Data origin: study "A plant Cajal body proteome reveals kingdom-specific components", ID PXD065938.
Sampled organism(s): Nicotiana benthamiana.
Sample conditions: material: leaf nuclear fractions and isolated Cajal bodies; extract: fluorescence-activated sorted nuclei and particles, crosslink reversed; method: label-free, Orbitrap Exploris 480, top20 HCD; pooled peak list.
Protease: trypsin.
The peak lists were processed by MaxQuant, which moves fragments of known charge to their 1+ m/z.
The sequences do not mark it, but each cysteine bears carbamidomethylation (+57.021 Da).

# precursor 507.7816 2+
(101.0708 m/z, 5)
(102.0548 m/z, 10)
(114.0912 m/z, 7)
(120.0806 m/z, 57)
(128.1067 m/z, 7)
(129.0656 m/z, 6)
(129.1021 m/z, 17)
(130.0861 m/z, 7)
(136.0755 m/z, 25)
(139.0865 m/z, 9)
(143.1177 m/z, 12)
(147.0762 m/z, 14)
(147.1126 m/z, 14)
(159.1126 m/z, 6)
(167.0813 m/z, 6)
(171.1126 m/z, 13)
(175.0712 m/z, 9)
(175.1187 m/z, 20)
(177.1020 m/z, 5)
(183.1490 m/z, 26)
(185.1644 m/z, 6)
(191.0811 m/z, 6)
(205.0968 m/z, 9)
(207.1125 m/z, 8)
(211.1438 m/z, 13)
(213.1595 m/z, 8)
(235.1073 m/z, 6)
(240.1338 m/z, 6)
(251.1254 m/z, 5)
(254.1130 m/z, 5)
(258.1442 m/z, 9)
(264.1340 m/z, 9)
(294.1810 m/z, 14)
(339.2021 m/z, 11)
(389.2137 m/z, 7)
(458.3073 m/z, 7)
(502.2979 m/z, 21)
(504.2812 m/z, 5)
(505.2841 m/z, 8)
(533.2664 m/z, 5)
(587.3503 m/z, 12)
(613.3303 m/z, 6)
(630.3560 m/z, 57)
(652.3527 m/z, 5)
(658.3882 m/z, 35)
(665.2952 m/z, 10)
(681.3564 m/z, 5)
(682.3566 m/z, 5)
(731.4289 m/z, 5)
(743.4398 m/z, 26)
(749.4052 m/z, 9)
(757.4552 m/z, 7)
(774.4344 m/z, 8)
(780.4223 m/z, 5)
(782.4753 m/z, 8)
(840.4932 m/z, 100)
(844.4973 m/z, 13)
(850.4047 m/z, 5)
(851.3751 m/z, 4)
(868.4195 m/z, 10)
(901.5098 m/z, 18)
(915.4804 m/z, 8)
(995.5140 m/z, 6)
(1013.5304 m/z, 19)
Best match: SSPLQLVDR
Reliability: confident, 99%
Matched intensity: 34%
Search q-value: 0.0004
Precursor neutral mass: 1013.549 Da
Stretches of unproven order: V7-D8
Marked peaks:
ion	m/z
y1	175.1187
y3	389.2137
y4	502.2979
y5	630.3560
y6	743.4398
y7	840.4932
b2	175.0712
y5-NH3	613.3303
b3-H2O	254.1130
a2	147.0762
internal-PLQ	339.2021
Imm-Q	101.0708